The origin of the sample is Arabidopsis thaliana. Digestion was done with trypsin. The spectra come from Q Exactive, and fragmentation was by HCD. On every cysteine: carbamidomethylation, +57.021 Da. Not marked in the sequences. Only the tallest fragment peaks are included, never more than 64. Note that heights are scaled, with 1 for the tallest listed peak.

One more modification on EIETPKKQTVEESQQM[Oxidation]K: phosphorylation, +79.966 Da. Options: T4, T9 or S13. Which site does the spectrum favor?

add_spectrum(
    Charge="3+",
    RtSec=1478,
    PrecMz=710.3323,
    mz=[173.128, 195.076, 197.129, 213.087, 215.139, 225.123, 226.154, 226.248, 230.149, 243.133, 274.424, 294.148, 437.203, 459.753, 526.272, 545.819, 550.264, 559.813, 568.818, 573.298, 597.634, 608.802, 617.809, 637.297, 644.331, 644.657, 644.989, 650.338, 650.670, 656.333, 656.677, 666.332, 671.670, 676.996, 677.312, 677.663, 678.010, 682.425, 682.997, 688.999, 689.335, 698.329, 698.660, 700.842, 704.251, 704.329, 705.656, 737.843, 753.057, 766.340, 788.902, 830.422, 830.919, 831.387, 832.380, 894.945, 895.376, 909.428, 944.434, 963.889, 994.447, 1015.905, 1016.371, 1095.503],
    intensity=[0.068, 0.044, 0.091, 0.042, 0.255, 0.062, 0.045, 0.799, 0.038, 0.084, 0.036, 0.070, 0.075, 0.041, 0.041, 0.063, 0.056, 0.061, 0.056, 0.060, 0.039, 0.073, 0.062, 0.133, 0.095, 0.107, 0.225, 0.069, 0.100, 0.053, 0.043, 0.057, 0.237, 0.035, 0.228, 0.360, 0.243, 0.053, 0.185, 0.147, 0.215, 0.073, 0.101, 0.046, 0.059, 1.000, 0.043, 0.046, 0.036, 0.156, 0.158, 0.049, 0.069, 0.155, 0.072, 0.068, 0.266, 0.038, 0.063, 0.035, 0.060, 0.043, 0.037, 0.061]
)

Site assignment: T4 (EIET[Phospho]PKKQTVEESQQM[Oxidation]K). The signal assigned to y13++ at 788.902 and y9 at 1095.503 is compatible with T4 and not with T9. A modification at T4 accounts for y6 at 766.340, y13++ at 788.902 and y7 at 895.376, whereas one at S13 does not.

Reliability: high
Peak labels: 215.139 -> a2 | 225.123 -> b2-H2O | 226.154 -> internal PK | 230.149 -> y2-CH4SO | 243.133 -> b2 | 294.148 -> y2 | 550.264 -> y4 | 568.818 -> b10-H3PO4++ | 573.298 -> y5-CH4SO | 608.802 -> b10-H2O++ | 617.809 -> b10++ | 637.297 -> y5 | 682.425 -> internal PKKQTV | 688.999 -> parent-CH4SO+++ | 689.335 -> parent-CH4SO+++ iso1 | 704.329 -> parent-H2O+++ | 737.843 -> b12-H2O++ | 766.340 -> y6 | 788.902 -> y13++ | 830.422 -> y14-H3PO4++ | 830.919 -> y14-H3PO4++ iso1 | 831.387 -> y7-CH4SO | 894.945 -> y15-H3PO4++ | 895.376 -> y7 | 994.447 -> y8 | 1095.503 -> y9